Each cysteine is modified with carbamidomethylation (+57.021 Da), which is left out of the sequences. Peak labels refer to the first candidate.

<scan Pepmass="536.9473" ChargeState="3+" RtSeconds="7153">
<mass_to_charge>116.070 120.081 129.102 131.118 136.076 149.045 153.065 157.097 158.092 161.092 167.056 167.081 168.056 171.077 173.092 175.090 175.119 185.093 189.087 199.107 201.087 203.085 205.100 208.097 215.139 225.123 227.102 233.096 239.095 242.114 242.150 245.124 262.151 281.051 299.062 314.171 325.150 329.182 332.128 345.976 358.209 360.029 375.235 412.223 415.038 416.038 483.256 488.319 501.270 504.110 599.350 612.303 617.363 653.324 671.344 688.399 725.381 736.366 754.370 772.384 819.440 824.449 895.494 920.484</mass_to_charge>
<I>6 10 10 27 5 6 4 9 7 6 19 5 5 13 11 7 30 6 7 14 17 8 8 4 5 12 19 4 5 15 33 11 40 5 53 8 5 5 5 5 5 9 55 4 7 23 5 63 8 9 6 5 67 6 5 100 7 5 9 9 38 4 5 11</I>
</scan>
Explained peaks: y1-NH3 at 158.092, internal ST-CO at 161.092, internal ST-H2O at 171.077, internal TA at 173.092, internal MA-CO at 175.090, y1 at 175.119, internal ST at 189.087, internal AE at 201.087, internal MA at 203.085, internal TM-CO at 205.100, b2-NH3 at 225.123, internal TM at 233.096, b2 at 242.150, y2-NH3 at 245.124, y2 at 262.151, internal AEL at 314.171, b3 at 329.182, internal MAE at 332.128, y3-NH3 at 358.209, y3 at 375.235, b4-H2O at 412.223, b5-H2O at 483.256, y4 at 488.319, b5 at 501.270, y5-H2O at 599.350, y5 at 617.363, y6 at 688.399, b8-H2O at 772.384, y7 at 819.440, y8 at 920.484
Candidates:
1. LQSTASTTMAELLSR, 99%
Molecular formula: C66H117N19O25S
Cleavages seen: 11 of 14
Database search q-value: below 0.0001
Protein match: Uncharacterized protein (LtaPh_3549900, A0A640KU21)
Residues: 559-573
Protein's organism: Leishmania tarentolae
Observed mass: 1607.820 Da
Residues whose order the peaks leave open: L1-Q2, T4-A5, S6-T7

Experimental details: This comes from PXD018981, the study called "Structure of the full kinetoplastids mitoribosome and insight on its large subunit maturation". The study's record names Leishmania tarentolae and Trypanosoma cruzi cruzi. The proteins underwent trypsin digestion. The mass spectrometer used was Q Exactive, with HCD as the fragmentation method.